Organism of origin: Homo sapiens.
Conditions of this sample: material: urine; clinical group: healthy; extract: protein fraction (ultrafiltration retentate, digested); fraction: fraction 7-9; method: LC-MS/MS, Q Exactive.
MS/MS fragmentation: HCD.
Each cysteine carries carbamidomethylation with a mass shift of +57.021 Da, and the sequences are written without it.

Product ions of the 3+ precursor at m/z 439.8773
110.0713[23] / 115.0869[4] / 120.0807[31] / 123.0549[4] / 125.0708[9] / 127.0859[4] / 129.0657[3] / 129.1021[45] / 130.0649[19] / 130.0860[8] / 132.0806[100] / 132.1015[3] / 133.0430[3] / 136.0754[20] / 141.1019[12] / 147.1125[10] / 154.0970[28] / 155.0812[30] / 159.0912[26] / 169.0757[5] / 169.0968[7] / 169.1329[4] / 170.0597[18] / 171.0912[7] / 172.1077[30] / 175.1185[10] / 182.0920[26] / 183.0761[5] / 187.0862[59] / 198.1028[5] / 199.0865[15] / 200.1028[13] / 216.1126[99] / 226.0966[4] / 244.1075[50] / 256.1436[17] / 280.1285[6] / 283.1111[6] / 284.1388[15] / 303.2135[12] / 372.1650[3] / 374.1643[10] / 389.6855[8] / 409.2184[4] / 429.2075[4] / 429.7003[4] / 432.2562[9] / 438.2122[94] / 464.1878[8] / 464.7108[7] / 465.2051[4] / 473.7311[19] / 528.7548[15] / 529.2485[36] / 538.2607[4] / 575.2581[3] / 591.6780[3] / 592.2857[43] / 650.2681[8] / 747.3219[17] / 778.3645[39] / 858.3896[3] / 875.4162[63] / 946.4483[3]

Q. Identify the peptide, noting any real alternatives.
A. {"GWQAPWCERK": "99%"}

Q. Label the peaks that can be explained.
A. 216.11 = a2 | 438.21 = y6 2+ | 875.42 = y6 | 244.11 = b2 | 129.10 = y1-H2O | 592.29 = y4 | 778.36 = y5 | 529.25 = y8-NH3 2+ | 172.11 = internal-QA-CO | 159.09 = immonium W | 473.73 = y7 2+ | 256.14 = internal-PW-CO | 528.75 = y8-H2O 2+ | 284.14 = internal-PW | 200.10 = internal-QA | 303.21 = y2 | 141.10 = internal-AP-CO | 147.11 = y1 | 432.26 = y3 | 130.09 = y1-NH3 | 389.69 = y5 2+ | 169.10 = internal-AP | 429.70 = y6-NH3 2+ | 226.10 = b2-H2O | 429.21 = y6-H2O 2+ | 858.39 = y6-NH3 | 133.04 = immonium C(cam) | 575.26 = y4-NH3 | 946.45 = y7 | 372.17 = b3

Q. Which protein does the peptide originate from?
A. Hyaluronidase-1 (HYAL1, Q12794), residues 423 to 432.

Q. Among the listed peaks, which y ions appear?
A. y1, y2, y3, y4, y5, y6 and y7.

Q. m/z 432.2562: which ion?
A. That's y3 at m/z 432.2562, in other words the last 3 residues (ERK), charge 1+.